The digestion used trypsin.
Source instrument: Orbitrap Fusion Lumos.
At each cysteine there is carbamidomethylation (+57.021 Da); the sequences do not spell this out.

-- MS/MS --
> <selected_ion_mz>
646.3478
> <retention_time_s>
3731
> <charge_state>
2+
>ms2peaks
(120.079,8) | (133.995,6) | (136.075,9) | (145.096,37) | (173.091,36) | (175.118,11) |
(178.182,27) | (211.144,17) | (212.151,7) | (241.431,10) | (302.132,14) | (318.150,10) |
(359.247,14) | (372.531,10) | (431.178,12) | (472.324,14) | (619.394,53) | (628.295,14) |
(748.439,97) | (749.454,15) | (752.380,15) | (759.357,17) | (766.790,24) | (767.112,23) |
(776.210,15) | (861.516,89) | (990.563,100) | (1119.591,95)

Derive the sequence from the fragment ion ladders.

For the precursor at m/z 646.3478 in charge state 2+, the neutral mass is 1290.681 Da.

Starting from water plus a proton (19.018), the y series reads from the C-terminus:
y1 175.118: +156.100 = R
y3 359.247: +184.129 = a gap (could be A + L/I, in either order)
y4 472.324: +113.077 = L/I
y5 619.394: +147.070 = F
y6 748.439: +129.045 = E
y7 861.516: +113.077 = L/I
y8 990.563: +129.047 = E
y9 1119.591: +129.028 = E
The gap from the last y ion to the whole peptide (MH+) is 172.10, which corresponds to a gap (could be A + T, in either order)

From a start of one proton (1.007), the b ions read from the N-terminal end:
b2 173.091: +172.084 = a gap (could be A + T, in either order)
b3 302.132: +129.041 = E
b4 431.178: +129.046 = E

Reading, N- to C-terminus: <gap 172.084>EELEFL<gap 184.129>R (unresolved stretches are given as masses). L = Leu or Ile.

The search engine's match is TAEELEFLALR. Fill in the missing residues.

- TA: calculated 172.085, observed 172.084
- AL: calculated 184.121, observed 184.129
Peptide mass: 1290.682 Da (calculated).

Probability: 99%
Identified fragments:
175.118 y1 +R
359.247 y3 +AL
472.324 y4 +L
619.394 y5 +F
748.439 y6 +E
861.516 y7 +L
990.563 y8 +E
1119.591 y9 +E
173.091 b2 +TA
302.132 b3 +E
431.178 b4 +E
145.096 a2
120.079 imm F